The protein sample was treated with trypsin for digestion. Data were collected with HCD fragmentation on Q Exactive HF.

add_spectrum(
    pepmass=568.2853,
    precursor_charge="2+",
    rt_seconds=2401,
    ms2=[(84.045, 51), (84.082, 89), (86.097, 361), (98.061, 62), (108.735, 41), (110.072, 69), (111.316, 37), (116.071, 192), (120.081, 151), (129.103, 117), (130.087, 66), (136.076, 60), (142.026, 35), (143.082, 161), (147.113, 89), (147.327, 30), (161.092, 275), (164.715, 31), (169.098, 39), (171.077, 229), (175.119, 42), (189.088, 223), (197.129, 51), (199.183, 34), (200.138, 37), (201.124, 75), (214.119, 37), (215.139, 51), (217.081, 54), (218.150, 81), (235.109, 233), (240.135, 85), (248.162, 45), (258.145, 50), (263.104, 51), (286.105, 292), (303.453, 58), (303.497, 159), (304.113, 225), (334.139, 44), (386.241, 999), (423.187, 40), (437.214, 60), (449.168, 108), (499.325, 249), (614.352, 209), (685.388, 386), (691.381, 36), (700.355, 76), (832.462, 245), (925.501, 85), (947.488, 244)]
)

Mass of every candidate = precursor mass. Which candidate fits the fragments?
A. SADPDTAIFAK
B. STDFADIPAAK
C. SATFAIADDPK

Candidate B: STDFADIPAAK. Matches among the b and y ions: 2 for A, 10 for B and 1 for C.

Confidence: 0.99
Ions assigned: 386.241 -> y4, 685.388 -> y7, 86.097 -> immonium L/I, 286.105 -> b3-H2O, 161.092 -> a2, 499.325 -> y5, 832.462 -> y8, 947.488 -> y9, 235.109 -> internal DF-CO, 171.077 -> b2-H2O, 304.113 -> b3, 189.088 -> b2, 614.352 -> y6, 143.082 -> internal AA, 120.081 -> immonium F, 129.103 -> y1-H2O, 449.168 -> internal DFAD, 84.082 -> immonium K-NH3, 147.113 -> y1, 240.135 -> internal PAA, 218.150 -> y2, 201.124 -> y2-NH3, 130.087 -> y1-NH3, 217.081 -> internal TD, 263.104 -> internal DF, 334.139 -> internal DFA, 169.098 -> internal PA, 200.138 -> y2-H2O